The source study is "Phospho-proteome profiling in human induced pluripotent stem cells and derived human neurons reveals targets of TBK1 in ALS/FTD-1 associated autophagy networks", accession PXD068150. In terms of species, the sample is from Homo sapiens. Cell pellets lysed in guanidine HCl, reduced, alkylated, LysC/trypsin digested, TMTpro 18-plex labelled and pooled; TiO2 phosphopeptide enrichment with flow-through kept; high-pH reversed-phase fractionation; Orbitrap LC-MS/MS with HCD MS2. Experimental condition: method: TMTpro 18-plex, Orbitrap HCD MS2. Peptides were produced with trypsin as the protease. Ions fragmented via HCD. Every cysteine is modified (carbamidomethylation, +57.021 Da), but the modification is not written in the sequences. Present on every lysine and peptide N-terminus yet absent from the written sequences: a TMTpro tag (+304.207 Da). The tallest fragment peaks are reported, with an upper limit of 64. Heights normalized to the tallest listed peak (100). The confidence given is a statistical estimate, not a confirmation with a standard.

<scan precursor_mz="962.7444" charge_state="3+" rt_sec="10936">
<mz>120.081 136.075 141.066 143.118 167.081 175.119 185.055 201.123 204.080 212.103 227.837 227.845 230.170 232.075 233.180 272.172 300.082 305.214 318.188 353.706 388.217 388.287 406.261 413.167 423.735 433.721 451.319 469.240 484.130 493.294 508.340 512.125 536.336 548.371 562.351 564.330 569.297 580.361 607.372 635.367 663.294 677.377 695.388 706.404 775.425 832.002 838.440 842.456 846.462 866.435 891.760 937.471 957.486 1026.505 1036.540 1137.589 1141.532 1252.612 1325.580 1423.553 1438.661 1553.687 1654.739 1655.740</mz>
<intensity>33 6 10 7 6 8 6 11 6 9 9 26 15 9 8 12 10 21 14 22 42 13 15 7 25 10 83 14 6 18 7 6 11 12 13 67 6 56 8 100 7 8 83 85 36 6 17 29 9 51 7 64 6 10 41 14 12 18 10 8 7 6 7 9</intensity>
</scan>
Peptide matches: {"TSAAACAVTDLS(ph)DDS(ph)DFDEK": "99%"}
Formula: C101[13C]14H184N24[15N]4O51P2S
Calculated monoisotopic mass: 2885.2212 Da
Mass error: -3.4 ppm
Explained intensity: 68%
Taxon: Homo sapiens
Measured neutral mass: 2885.211 Da
Peak labels: 451.319 (y1) | 580.361 (y2) | 695.388 (y3) | 842.456 (y4) | 957.486 (y5) | 406.261 (b1) | 493.294 (b2) | 564.330 (b3) | 635.367 (b4) | 706.404 (b5) | 866.435 (b6) | 937.471 (b7) | 1036.540 (b8) | 1137.589 (b9) | 1252.612 (b10) | 562.351 (y2-H2O) | 677.377 (y3-H2O) | 1026.505 (y6-H3PO4) | 1141.532 (y7-H3PO4) | 1423.553 (y9-H3PO4) | 536.336 (a3) | 607.372 (a4) | 838.440 (a6) | 201.123 (VT internal) | 204.080 (AC-CO internal) | 232.075 (AC internal) | 120.081 (immonium F) | 305.214 (tag ion)